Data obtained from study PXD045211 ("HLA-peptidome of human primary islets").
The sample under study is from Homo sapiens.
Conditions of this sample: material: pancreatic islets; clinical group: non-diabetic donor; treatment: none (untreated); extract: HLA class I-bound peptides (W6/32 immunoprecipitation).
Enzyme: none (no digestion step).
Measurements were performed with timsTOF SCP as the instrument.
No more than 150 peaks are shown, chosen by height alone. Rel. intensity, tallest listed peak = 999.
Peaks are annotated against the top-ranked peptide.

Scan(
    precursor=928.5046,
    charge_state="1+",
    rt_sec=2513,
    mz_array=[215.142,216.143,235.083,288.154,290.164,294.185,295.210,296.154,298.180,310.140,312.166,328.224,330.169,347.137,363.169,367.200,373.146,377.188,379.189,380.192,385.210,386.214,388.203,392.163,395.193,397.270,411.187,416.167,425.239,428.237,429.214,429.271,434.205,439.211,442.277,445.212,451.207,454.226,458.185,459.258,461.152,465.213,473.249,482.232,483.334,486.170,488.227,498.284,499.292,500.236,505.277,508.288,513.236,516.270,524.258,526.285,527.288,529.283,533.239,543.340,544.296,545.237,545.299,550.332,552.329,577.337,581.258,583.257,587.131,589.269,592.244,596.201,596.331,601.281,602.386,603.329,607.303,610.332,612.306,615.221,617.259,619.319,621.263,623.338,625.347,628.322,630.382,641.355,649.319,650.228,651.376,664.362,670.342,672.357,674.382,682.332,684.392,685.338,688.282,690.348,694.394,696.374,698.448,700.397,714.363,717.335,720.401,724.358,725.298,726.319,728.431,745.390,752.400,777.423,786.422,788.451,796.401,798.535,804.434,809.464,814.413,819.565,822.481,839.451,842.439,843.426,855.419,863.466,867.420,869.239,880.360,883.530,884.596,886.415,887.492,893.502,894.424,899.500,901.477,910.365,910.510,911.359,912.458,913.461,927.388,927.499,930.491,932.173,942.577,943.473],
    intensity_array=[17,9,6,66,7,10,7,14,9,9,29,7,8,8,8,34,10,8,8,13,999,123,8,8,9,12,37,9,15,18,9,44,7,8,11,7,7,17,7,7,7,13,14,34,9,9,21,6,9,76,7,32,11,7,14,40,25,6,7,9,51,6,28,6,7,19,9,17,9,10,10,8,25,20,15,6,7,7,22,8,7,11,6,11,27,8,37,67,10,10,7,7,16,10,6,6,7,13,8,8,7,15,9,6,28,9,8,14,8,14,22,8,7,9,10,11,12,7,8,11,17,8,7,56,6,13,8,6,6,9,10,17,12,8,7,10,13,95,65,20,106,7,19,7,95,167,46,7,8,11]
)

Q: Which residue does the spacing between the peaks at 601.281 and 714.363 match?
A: The spacing of 113.082 matches leucine or isoleucine (L/I), whose residue mass is 113.084.

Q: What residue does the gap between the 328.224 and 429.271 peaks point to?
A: Observed difference: 101.047. Matching residue: threonine (T). Residue mass: 101.048.

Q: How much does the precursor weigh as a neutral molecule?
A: A neutral mass of 927.497 Da follows from (m/z − 1.00728) × 1.

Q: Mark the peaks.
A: 288.154 [y3], 385.210 [y4], 500.236 [y5], 601.281 [y6], 714.363 [y7], 215.142 [b2], 328.224 [b3], 429.271 [b4], 544.296 [b5], 641.355 [b6], 839.451 [b8], 367.200 [y4-18], 482.232 [y5-18], 696.374 [y7-18], 526.285 [b5-18], 623.338 [b6-18], 720.401 [b7-18], 910.510 [prec-18], 310.140 [int DPP], 330.169 [int LTD], 411.187 [int TDPP], 386.214 [y4 isotope], 527.288 [b5-18 isotope], 545.299 [b5 isotope]

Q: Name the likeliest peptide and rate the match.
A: TLLTDPPTA 0.99

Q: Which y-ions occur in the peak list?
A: y3, y4, y5, y6 and y7.